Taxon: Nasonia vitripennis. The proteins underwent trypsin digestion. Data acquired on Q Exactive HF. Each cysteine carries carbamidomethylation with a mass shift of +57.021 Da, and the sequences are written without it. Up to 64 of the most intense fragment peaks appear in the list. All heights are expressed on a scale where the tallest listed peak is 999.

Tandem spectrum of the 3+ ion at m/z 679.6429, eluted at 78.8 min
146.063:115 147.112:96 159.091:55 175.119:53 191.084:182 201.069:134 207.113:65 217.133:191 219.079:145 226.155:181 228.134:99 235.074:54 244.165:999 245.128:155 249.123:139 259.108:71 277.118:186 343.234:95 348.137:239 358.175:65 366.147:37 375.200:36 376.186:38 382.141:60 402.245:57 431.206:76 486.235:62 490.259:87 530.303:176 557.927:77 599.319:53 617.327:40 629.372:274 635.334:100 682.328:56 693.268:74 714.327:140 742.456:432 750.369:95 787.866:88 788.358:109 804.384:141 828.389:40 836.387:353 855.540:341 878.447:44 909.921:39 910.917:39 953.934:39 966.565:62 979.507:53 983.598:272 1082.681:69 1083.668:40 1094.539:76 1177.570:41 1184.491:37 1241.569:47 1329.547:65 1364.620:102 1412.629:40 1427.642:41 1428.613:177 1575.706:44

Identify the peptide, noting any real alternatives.
MSFPFWM[Oxidation]DTKDYEVPK, 99%

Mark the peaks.
147.112 (y1), 159.091 (W immonium), 191.084 (a2), 201.069 (b2-H2O), 217.133 (internal FP-CO), 219.079 (b2), 226.155 (y2-H2O), 244.165 (y2), 245.128 (internal FP), 343.234 (y3), 348.137 (b3-H2O), 366.147 (b3), 431.206 (internal PFW), 490.259 (y8²⁺), 557.927 (y13³⁺), 617.327 (y5-H2O), 635.334 (y5), 682.328 (y11-CH4SO²⁺), 693.268 (internal PFWM[Oxidation]D), 714.327 (y11²⁺), 750.369 (y6), 787.866 (y12²⁺), 804.384 (y13-CH4SO²⁺), 836.387 (y13²⁺), 909.921 (y14²⁺), 979.507 (y8), 1094.539 (y9), 1177.570 (y10-CH4SO), 1241.569 (y10), 1427.642 (y11)